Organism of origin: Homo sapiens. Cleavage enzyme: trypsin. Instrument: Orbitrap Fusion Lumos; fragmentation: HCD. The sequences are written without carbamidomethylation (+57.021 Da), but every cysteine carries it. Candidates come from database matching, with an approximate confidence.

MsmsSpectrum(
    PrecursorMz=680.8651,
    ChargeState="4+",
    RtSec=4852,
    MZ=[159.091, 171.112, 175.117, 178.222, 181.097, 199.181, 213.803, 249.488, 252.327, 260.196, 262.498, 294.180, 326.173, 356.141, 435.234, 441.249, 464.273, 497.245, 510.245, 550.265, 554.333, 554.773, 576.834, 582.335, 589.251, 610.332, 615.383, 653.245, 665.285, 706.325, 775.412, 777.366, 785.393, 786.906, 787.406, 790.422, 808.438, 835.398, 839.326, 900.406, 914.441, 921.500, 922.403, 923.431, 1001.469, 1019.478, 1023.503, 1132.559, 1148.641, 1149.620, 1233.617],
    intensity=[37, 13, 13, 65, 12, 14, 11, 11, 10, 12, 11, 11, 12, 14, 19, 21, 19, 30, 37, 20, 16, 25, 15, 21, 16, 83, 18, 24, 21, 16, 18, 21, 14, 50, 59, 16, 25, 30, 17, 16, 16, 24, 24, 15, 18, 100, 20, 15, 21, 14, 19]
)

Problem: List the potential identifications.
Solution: {"GRDPALPTLLNPK(gg)TLPSGLDDYPR": "99%"}

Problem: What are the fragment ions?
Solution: {"GL internal": 171.112, "y1+": 175.117, "y3+": 435.234, "b5+": 497.245, "y9++": 510.245, "y4+": 550.265, "PK(gg)TL internal": 554.333, "a6+": 582.335, "b6+": 610.332, "y5+": 665.285, "y13++": 786.906, "y13++ isotope": 787.406, "b8-H2O+": 790.422, "b8+": 808.438, "y7+": 835.398, "b9+": 921.500, "y9-H2O+": 1001.469, "y9+": 1019.478, "y10+": 1132.559, "b11+": 1148.641, "y11+": 1233.617}

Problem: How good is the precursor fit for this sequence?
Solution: The error is +0.7 ppm relative to the theoretical m/z of 680.8646.

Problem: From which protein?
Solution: Mannosyl-oligosaccharide glucosidase (MOGS, Q13724), residues 564 to 587.

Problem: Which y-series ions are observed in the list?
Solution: y1, y3, y4, y5, y7, y9, y10, y11 and y13.